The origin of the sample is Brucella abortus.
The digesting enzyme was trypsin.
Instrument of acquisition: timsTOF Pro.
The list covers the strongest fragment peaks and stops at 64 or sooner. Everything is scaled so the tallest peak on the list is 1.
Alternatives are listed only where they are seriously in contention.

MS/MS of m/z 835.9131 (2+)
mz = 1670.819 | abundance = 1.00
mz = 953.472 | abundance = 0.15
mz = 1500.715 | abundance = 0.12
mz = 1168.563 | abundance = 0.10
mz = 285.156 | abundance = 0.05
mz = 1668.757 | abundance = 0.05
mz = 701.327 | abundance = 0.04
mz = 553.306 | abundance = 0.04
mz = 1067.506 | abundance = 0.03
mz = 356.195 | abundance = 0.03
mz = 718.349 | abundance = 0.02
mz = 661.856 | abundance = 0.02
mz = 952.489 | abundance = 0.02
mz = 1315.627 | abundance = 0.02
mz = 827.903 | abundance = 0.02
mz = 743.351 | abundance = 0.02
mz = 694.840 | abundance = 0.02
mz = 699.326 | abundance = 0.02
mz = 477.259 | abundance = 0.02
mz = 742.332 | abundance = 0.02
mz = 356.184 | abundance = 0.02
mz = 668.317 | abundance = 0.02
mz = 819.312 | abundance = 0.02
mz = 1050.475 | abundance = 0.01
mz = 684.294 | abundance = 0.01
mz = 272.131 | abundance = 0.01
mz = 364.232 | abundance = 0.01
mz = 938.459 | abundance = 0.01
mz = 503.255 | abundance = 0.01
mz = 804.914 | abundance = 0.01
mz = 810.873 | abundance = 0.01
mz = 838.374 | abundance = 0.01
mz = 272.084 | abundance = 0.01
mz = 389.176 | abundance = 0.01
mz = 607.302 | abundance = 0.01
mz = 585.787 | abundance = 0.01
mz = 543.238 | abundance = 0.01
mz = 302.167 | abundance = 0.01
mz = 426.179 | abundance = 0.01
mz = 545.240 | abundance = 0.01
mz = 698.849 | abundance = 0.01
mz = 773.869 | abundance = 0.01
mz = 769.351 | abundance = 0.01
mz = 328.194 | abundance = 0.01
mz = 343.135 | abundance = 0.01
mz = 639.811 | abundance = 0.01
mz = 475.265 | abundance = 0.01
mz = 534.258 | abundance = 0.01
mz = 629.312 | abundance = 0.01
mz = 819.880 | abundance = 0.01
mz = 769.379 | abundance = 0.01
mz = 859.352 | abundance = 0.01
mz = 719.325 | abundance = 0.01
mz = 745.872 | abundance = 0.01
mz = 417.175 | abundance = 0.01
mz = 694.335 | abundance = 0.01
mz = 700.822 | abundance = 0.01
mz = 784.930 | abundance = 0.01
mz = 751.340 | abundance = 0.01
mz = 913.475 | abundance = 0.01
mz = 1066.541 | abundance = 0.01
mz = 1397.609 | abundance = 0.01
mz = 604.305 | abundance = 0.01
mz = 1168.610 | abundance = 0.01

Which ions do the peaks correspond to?
y4+ 553.306; y6+ 769.379; y8+ 953.472; y9+ 1067.506; y9++ 534.258; y10+ 1168.563; y11+ 1315.627; y13+ 1500.715; b3+ 285.156; b4+ 356.195; b5+ 503.255; b6+ 604.305; b7+ 718.349; y9-NH3+ 1050.475; y13-NH3++ 742.332; b7-NH3+ 701.327; a5+ 475.265; p+ 1670.819

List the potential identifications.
{"AVNAFTNPSTN(deam)SYKR": "95%"}

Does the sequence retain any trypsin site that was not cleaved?
missed=1; after K14.